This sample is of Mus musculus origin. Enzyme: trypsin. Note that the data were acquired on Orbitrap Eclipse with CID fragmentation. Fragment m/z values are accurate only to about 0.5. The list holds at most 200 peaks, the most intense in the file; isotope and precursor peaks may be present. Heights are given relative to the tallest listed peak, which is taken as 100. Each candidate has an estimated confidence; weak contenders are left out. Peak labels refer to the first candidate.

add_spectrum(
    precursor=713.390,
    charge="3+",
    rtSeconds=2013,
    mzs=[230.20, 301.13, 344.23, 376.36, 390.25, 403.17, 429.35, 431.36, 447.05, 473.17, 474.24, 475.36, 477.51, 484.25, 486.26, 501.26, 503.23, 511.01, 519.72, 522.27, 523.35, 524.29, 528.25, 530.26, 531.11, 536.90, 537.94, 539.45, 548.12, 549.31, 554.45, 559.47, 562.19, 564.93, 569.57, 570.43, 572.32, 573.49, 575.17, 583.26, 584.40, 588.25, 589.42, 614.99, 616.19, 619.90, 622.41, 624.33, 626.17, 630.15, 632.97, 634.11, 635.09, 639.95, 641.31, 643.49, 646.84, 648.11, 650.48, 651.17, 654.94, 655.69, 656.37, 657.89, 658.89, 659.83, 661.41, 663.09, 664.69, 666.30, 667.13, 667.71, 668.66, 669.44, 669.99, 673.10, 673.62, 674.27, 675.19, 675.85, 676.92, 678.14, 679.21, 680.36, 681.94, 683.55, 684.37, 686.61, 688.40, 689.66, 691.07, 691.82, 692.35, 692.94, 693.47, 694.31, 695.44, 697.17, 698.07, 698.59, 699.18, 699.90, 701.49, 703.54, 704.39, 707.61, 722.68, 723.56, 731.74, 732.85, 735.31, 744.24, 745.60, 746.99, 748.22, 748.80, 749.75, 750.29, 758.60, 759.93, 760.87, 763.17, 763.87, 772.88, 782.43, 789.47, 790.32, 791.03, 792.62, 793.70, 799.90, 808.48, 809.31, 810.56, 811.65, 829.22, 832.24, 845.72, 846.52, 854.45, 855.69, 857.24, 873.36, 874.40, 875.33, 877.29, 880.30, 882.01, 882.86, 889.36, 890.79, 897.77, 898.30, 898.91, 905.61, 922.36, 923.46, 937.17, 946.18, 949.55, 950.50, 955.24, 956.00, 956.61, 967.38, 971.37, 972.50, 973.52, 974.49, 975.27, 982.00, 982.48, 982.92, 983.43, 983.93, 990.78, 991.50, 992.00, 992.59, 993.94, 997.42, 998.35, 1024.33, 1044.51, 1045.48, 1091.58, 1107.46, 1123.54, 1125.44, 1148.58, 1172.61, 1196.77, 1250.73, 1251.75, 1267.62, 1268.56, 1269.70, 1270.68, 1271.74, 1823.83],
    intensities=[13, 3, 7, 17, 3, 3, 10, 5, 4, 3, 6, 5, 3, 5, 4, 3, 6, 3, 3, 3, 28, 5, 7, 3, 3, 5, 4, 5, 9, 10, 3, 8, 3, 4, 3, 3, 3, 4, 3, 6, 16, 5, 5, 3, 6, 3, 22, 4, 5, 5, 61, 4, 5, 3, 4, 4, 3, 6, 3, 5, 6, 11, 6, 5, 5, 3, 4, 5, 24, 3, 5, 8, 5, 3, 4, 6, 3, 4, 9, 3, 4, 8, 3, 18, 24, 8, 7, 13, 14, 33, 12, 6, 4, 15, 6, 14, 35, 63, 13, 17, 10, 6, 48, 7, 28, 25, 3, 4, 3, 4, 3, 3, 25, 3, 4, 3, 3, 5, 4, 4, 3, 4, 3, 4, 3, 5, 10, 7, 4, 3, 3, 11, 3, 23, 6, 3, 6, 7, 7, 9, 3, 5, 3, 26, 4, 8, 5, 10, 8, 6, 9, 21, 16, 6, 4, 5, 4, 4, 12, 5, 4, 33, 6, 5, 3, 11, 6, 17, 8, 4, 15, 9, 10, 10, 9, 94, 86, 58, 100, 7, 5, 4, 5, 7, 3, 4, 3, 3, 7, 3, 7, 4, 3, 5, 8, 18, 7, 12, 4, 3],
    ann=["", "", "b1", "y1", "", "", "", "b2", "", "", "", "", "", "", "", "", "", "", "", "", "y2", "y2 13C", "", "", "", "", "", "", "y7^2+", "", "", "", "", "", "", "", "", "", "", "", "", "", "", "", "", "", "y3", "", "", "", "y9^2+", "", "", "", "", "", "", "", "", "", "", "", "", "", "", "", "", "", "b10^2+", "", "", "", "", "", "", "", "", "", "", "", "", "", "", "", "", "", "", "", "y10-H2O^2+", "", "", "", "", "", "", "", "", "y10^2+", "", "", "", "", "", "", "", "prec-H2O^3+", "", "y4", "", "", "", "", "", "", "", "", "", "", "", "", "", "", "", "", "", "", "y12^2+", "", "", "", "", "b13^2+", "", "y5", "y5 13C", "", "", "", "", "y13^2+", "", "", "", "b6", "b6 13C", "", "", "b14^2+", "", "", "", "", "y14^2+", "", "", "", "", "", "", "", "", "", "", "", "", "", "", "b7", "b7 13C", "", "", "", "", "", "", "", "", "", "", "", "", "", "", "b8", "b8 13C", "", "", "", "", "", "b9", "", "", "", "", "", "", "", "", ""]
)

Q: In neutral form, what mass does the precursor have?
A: 2137.148 Da, which is the difference m/z − 1.00728 multiplied by 3.

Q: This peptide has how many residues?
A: Residue count: 15.

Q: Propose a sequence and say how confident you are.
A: [TMT6plex]-NSQGEEVAQRSTVFK[TMT6plex]
Confidence in the match: 0.99

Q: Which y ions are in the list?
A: y1, y2, y3, y4, y5, y7, y9, y10, y12, y13 and y14.

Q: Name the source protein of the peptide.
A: Lamin-B1 (Lmnb1, P14733), residues 534 to 548.

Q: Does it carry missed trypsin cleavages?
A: missed=1; after R10.

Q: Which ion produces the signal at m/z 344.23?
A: The ion b1 gives the peak at m/z 344.23; it corresponds to the first residue (N), charge 1+.